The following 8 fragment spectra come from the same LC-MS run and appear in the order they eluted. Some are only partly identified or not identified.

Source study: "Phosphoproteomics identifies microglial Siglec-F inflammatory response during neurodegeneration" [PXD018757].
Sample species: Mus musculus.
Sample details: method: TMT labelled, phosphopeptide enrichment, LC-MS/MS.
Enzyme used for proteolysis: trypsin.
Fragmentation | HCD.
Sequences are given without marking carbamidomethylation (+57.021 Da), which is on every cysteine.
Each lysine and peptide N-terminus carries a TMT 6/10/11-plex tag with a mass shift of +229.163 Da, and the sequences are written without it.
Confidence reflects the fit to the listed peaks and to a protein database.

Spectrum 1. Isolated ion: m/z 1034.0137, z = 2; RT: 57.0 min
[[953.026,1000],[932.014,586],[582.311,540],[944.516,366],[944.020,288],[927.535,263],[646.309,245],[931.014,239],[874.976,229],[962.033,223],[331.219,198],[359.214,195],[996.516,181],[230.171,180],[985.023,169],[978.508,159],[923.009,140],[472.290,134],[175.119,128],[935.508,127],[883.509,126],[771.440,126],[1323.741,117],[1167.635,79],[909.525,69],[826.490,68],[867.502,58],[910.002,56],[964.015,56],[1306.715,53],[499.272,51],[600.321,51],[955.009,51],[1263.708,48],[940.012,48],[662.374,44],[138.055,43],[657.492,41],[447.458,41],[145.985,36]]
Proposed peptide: EM[+15.9949]GT[+79.9663]PLADTPTRPVTR
Confidence: 0.90
Precursor mass error: +2.8 ppm | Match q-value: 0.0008 | From protein: Dihydropyrimidinase-related protein 5 (Dpysl5, Q9EQF6) | Organism: Mus musculus
Assigned peaks: 175.119: y1, 472.290: y4, 826.490: y7, 927.535: y8, 1323.741: y12, 662.374: y12 2+, 359.214: b1, 909.525: y8-H2O, 1306.715: y12-NH3, 499.272: b3-CH4SO, 646.309: b4-H3PO4, 331.219: a1, 985.023: prec-H3PO4 2+, 230.171: cleaved tag

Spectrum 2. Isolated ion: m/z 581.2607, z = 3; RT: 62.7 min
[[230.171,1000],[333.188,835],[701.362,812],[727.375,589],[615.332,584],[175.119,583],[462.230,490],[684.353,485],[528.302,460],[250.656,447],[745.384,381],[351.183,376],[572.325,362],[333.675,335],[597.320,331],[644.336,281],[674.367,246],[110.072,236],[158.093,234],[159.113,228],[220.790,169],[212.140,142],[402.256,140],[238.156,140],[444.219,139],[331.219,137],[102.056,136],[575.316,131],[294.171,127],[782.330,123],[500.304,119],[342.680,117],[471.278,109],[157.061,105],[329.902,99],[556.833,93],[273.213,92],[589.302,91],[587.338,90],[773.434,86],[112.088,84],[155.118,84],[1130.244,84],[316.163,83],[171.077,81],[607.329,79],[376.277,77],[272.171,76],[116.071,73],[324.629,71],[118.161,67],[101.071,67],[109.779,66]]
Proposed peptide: TAS[+79.9663]GSSVTS[+79.9663]LEGTR
Confidence: 0.75
Other candidates: TASGS[+79.9663]SVTS[+79.9663]LEGTR (0.15); TAS[+79.9663]GSSVT[+79.9663]SLEGTR (0.05)
From protein: Protein NDRG1 (Ndrg1, Q62433) | Organism: Mus musculus
Assigned peaks (top candidate): 175.119: y1, 333.188: y3, 462.230: y4, 575.316: y5, 331.219: b1, 402.256: b2, 158.093: y1-NH3, 316.163: y3-NH3, 444.219: y4-H2O, 644.336: y6-H3PO4, 745.384: y7-H3PO4, 471.278: b3-H3PO4, 528.302: b4-H3PO4, 615.332: b5-H3PO4, 782.330: b6-H2O, 102.056: imm E, 112.088: imm R-NH3, 230.171: cleaved tag

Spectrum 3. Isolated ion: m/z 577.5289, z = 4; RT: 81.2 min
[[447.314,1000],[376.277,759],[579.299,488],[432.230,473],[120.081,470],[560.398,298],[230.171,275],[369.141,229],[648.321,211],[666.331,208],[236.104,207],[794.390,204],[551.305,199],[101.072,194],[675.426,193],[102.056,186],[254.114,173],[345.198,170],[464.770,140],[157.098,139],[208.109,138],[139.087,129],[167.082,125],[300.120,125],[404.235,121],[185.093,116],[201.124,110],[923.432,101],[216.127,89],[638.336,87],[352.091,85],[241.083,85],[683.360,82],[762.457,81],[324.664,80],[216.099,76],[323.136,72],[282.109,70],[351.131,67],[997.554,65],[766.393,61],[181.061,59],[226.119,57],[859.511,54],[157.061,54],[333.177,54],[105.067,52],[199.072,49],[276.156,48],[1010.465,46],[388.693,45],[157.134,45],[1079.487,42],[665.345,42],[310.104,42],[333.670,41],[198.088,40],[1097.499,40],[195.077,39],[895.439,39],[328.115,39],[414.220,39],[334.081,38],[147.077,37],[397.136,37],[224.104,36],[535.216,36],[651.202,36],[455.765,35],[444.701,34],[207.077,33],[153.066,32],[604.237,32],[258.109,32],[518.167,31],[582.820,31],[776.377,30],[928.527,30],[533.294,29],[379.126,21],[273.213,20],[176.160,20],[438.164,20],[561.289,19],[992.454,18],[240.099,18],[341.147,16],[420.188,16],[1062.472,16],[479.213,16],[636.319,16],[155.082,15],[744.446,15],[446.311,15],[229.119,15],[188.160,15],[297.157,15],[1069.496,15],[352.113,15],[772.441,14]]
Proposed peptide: DSFSQESSPSS[+79.9663]PSDLAK
Confidence: 0.95
Precursor mass error: +6.2 ppm | From protein: Protein piccolo (Pclo, Q9QYX7) | Organism: Mus musculus
Assigned peaks: 376.277: y1, 447.314: y2, 560.398: y3, 675.426: y4, 762.457: y5, 859.511: y6, 345.198: b1, 432.230: b2, 579.299: b3, 666.331: b4, 794.390: b5, 923.432: b6, 1010.465: b7, 1097.499: b8, 744.446: y5-H2O, 928.527: y7-H3PO4, 464.770: y7-H3PO4 2+, 414.220: b2-H2O, 561.289: b3-H2O, 648.321: b4-H2O, 776.377: b5-H2O, 992.454: b7-H2O, 1079.487: b8-H2O, 404.235: a2, 551.305: a3, 638.336: a4, 766.393: a5, 895.439: a6, 1069.496: a8, 157.098: int(SP-CO), 167.082: int(SP-H2O), 185.093: int(SP), 198.088: int(SQ-H2O), 201.124: int(DL-CO), 216.099: int(SQ), 229.119: int(DL), 240.099: int(QE-H2O), 258.109: int(QE), 282.109: int(PSD-H2O), 300.120: int(PSD), 334.081: int(PSS[+79.9663]-H2O), 352.091: int(PSS[+79.9663]), 651.202: int(PSS[+79.9663]PSD), 101.072: imm Q, 102.056: imm E, 120.081: imm F, 230.171: cleaved tag

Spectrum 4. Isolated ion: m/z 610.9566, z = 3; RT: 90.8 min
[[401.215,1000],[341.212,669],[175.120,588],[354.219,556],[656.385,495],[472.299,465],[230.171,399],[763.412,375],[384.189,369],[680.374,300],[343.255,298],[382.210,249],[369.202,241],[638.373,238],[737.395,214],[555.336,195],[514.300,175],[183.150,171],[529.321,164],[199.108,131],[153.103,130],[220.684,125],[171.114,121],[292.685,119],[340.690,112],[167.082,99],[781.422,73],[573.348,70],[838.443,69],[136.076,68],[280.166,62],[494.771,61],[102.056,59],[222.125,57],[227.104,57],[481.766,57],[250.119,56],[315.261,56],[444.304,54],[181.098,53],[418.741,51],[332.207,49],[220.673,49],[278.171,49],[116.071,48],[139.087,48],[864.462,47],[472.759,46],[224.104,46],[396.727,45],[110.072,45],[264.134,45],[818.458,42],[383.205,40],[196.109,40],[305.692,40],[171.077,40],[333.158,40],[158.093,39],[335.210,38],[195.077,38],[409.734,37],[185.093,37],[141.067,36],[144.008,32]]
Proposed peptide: LETT[+79.9663]PTTS[+79.9663]PLPER
Confidence: 0.90
Precursor mass error: +3.5 ppm | From protein: Leucine-rich repeat-containing protein 7 (Lrrc7, Q80TE7) | Organism: Mus musculus
Assigned peaks: 175.120: y1, 401.215: y3, 514.300: y4, 343.255: b1, 472.299: b2, 573.348: b3, 158.093: y1-NH3, 383.205: y3-H2O, 384.189: y3-NH3, 680.374: y6-H3PO4, 340.690: y6-H3PO4 2+, 781.422: y7-H3PO4, 555.336: b3-H2O, 656.385: b4-H3PO4, 315.261: a1, 444.304: a2, 171.114: int(PT-CO), 181.098: int(PT-H2O), 199.108: int(PT), 227.104: int(PE), 102.056: imm E, 230.171: cleaved tag

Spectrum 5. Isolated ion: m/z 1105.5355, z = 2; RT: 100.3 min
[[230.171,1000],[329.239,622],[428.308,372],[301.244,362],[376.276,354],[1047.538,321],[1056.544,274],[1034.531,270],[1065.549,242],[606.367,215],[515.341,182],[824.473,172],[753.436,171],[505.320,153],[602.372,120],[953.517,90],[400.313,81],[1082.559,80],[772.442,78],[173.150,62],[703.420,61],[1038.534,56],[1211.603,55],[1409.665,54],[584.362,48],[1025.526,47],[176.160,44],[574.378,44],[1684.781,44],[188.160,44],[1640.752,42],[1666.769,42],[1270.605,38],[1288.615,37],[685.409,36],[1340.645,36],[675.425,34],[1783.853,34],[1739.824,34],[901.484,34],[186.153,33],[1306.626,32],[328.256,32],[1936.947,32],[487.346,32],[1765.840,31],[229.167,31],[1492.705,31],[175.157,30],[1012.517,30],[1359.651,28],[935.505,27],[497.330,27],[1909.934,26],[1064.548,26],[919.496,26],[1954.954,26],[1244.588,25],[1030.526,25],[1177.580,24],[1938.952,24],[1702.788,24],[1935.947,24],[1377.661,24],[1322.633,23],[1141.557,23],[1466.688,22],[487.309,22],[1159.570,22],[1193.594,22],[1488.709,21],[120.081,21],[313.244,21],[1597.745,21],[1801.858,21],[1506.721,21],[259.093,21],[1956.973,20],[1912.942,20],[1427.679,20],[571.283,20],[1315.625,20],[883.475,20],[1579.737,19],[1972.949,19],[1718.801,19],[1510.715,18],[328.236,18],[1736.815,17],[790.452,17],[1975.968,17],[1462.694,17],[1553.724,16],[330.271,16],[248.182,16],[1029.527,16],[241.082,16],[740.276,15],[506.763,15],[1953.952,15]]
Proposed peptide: VVSSTS[+79.9663]EEEEAFTEK
Confidence: 0.95
Precursor mass error: +5.4 ppm | From protein: Oxidation resistance protein 1 (Oxr1, Q4KMM3) | Organism: Mus musculus
Assigned peaks: 376.276: y1, 505.320: y2, 606.367: y3, 753.436: y4, 824.473: y5, 953.517: y6, 1082.559: y7, 1211.603: y8, 1340.645: y9, 329.239: b1, 428.308: b2, 515.341: b3, 602.372: b4, 703.420: b5, 487.309: y2-H2O, 935.505: y6-H2O, 1064.548: y7-H2O, 1193.594: y8-H2O, 1322.633: y9-H2O, 1409.665: y10-H3PO4, 1510.715: y11-H3PO4, 1597.745: y12-H3PO4, 1684.781: y13-H3PO4, 1783.853: y14-H3PO4, 497.330: b3-H2O, 584.362: b4-H2O, 685.409: b5-H2O, 772.442: b6-H3PO4, 901.484: b7-H3PO4, 1030.526: b8-H3PO4, 1159.570: b9-H3PO4, 1288.615: b10-H3PO4, 1359.651: b11-H3PO4, 1506.721: b12-H3PO4, 1736.815: b14-H3PO4, 301.244: a1, 400.313: a2, 487.346: a3, 574.378: a4, 675.425: a5, 1056.544: prec-H3PO4 2+, 241.082: int(EE-H2O), 259.093: int(EE), 120.081: imm F, 230.171: cleaved tag

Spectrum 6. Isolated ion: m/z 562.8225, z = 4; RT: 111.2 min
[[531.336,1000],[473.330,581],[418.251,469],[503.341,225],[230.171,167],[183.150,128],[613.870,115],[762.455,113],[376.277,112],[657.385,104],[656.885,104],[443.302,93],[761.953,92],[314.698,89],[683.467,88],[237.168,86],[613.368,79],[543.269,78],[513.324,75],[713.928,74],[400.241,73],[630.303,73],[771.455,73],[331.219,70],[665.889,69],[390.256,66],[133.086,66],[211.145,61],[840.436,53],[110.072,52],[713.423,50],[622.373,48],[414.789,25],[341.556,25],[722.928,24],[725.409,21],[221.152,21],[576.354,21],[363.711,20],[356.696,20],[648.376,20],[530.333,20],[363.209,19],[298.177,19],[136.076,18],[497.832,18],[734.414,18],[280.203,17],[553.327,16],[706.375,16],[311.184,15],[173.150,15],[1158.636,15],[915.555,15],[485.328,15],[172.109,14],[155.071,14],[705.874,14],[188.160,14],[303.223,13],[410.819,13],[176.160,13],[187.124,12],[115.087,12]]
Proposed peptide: TSLPPISPGRYS[+79.9663]PIPK
Confidence: 0.60
Other candidates: TSLPPIS[+79.9663]PGRYSPIPK (0.40)
From protein: Disks large homolog 2 (Dlg2, Q91XM9) | Organism: Mus musculus
Assigned peaks (top candidate): 376.277: y1, 473.330: y2, 237.168: y2 2+, 683.467: y4, 705.874: y10 2+, 331.219: b1, 418.251: b2, 531.336: b3, 915.555: y6-H3PO4, 613.368: y9-H3PO4 2+, 656.885: y10-H3PO4 2+, 713.423: y11-H3PO4 2+, 761.953: y12-H3PO4 2+, 400.241: b2-H2O, 513.324: b3-H2O, 734.414: b12-H3PO4 2+, 303.223: a1, 390.256: a2, 503.341: a3, 183.150: int(LP-CO), 211.145: int(LP), 298.177: int(SLP), 311.184: int(PGR), 136.076: imm Y, 230.171: cleaved tag, 613.870: y9-H3PO4 2+ isotope, 657.385: y10-H3PO4 2+ isotope, 706.375: y10 2+ isotope, 713.928: y11-H3PO4 2+ isotope, 762.455: y12-H3PO4 2+ isotope

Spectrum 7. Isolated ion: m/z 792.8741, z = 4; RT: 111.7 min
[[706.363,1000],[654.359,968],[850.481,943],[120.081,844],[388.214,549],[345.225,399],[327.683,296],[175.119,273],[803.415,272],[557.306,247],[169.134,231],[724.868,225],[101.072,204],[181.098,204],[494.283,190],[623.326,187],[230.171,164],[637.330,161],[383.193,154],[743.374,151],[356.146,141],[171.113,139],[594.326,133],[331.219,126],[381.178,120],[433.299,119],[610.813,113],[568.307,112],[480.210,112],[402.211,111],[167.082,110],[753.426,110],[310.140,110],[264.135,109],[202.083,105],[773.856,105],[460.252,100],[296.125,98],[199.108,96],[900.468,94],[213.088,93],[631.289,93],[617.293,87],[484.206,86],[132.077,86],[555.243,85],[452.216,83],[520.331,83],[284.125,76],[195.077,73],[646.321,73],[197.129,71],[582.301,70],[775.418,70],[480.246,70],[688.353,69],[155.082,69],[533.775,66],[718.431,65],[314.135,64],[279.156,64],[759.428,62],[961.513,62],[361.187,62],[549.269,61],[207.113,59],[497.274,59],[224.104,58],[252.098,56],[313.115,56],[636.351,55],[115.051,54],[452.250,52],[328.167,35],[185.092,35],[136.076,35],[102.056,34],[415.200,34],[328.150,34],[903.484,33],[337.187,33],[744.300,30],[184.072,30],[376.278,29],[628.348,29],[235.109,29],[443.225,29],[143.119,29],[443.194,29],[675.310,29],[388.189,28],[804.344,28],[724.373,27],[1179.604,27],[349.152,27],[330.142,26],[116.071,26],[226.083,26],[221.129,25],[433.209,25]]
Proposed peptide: TYET[+79.9663]PPPS[+79.9663]PGLDPTFSNQPVPPDAVR
Confidence: 0.98
Precursor mass error: +6.8 ppm | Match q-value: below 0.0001 | From protein: MAGUK p55 subfamily member 2 (Mpp2, Q9WV34) | Organism: Mus musculus
Assigned peaks: 175.119: y1, 345.225: y3, 460.252: y4, 557.306: y5, 279.156: y5 2+, 654.359: y6, 327.683: y6 2+, 753.426: y7, 850.481: y8, 331.219: b1, 494.283: b2, 623.326: b3, 804.344: b4, 443.225: y4-NH3, 636.351: y6-H2O, 637.330: y6-NH3, 961.513: y9-NH3, 706.363: b4-H3PO4, 803.415: b5-H3PO4, 900.468: b6-H3PO4, 143.119: int(GL-CO), 155.082: int(PG), 169.134: int(PV-CO), 171.113: int(GL), 181.098: int(PT-H2O), 184.072: int(SN-H2O), 185.092: int(DP-CO), 197.129: int(PV), 199.108: int(PT), 202.083: int(SN), 207.113: int(FS-CO), 213.088: int(DP), 235.109: int(FS), 284.125: int(PDA), 296.125: int(DPT-H2O), 310.140: int(PPD), 314.135: int(DPT), 330.142: int(SNQ), 349.152: int(FSN), 381.178: int(PPDA), 383.193: int(PGLD), 433.209: int(PTFS), 480.246: int(PGLDP), 675.310: int(PTFSNQ), 101.072: imm Q, 102.056: imm E, 120.081: imm F, 136.076: imm Y, 230.171: cleaved tag

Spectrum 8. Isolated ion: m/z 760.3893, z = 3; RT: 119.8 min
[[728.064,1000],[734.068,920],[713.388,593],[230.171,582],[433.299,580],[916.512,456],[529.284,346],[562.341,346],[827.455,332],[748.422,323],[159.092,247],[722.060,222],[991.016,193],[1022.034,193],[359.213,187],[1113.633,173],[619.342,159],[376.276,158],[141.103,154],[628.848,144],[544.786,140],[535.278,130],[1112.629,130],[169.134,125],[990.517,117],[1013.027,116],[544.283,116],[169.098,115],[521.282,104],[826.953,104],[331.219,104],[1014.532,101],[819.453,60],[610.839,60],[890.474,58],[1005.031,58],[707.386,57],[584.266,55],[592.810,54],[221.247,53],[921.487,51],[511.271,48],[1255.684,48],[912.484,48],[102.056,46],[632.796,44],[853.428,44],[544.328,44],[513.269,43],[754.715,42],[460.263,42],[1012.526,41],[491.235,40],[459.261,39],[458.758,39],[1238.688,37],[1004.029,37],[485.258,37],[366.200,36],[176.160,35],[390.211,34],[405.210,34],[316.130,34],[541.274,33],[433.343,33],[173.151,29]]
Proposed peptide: ETS[+79.9663]PTRGEPVPAWEGK
Confidence: 0.98
Precursor mass error: +2.6 ppm | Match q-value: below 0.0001 | From protein: Microtubule-associated protein 1A (Map1a, Q9QYR6) | Organism: Mus musculus
Assigned peaks: 376.276: y1, 433.299: y2, 562.341: y3, 748.422: y4, 819.453: y5, 916.512: y6, 458.758: y6 2+, 1112.629: y8, 826.953: y13 2+, 359.213: b1, 460.263: b2, 491.235: b6 2+, 584.266: b8 2+, 632.796: b9 2+, 544.328: y3-H2O, 366.200: y4-NH3 2+, 529.284: b3-H3PO4, 535.278: b8-H3PO4 2+, 331.219: a1, 754.715: prec-NH3 3+, 541.274: int(PTRGE), 102.056: imm E, 159.092: imm W, 230.171: cleaved tag, 459.261: y6 2+ isotope, 1113.633: y8 isotope